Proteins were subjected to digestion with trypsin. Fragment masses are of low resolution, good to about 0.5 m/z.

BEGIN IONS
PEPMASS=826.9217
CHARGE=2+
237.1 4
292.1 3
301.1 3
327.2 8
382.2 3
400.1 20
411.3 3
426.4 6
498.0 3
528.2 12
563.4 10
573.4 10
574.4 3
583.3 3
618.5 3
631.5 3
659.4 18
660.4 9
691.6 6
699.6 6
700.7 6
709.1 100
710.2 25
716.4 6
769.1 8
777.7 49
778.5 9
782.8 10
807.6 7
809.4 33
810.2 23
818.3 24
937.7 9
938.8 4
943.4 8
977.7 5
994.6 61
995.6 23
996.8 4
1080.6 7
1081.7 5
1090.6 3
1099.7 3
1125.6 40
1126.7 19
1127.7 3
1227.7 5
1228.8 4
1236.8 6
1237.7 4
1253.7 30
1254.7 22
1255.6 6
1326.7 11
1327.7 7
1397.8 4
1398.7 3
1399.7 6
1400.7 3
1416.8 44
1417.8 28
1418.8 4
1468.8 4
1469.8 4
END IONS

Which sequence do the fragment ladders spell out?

Neutral mass 1651.829 Da (precursor m/z 826.9217, 2+).

y ions read from the C-terminal end; the starting point is water plus a proton (19.018):
y? 327.2: +308.2 = a gap, left open
y? 426.4: +99.2 = V
y? 573.4: +147.0 = F
y? 937.7: +364.3 = a gap, left open
y? 994.6: +56.9 = G
y? 1125.6: +131.0 = M
y? 1253.7: +128.1 = K/Q
y? 1416.8: +163.1 = Y
Subtract the last y ion from the whole peptide (MH+): 236.0 = a gap consistent with H + V

b series | from N-terminus | start H+ (1.007):
b2 237.1: +236.1 = a gap consistent with H + V
b3 400.1: +163.0 = Y
b4 528.2: +128.1 = K/Q
b5 659.4: +131.2 = M
b6 716.4: +57.0 = G
b8 943.4: +227.0 = a gap consistent with A + R, or K/Q + V, or L/I + N
b9 1080.6: +137.2 = H
b10 1227.7: +147.1 = F
b11 1326.7: +99.0 = V
b12 1397.8: +71.1 = A
b13 1468.8: +71.0 = A
The last b ion falls 166.0 short of MH+ minus water, which corresponds to a gap, left open

So far the sequence reads [236.1 Da]Y(K/Q)MG[227.0 Da]HFVAA[166.0 Da], with masses in place of the unread parts.

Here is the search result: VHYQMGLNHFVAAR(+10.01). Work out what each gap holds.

VH weighs 236.127, for the gap of 236.1.
LN weighs 227.127, for the gap of 227.0.
R(+10.01) weighs 166.109, for the gap of 166.0.
The whole peptide comes to 1651.828 Da, against 1651.829 measured.

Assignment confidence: firm
Peak annotations: y3 327.2, y4 426.4, y5 573.4, y8 937.7, y9 994.6, y9^2 498.0, y10 1125.6, y10^2 563.4, y11 1253.7, y12 1416.8, y12^2 709.1, y13^2 777.7, b2 237.1, b3 400.1, b4 528.2, b5 659.4, b6 716.4, b8 943.4, b9 1080.6, b10 1227.7, b11 1326.7, b12 1397.8, b13 1468.8, y7-NH3 807.6, y12-NH3 1399.7, b3-H2O 382.2, a5 631.5, y5+i 574.4, b5+i 660.4, y8+i 938.8, y9+i 995.6, b9+i 1081.7, y10+i 1126.7, b10+i 1228.8, y11+i 1254.7, b11+i 1327.7, y12-NH3+i 1400.7, y12+i 1417.8, b13+i 1469.8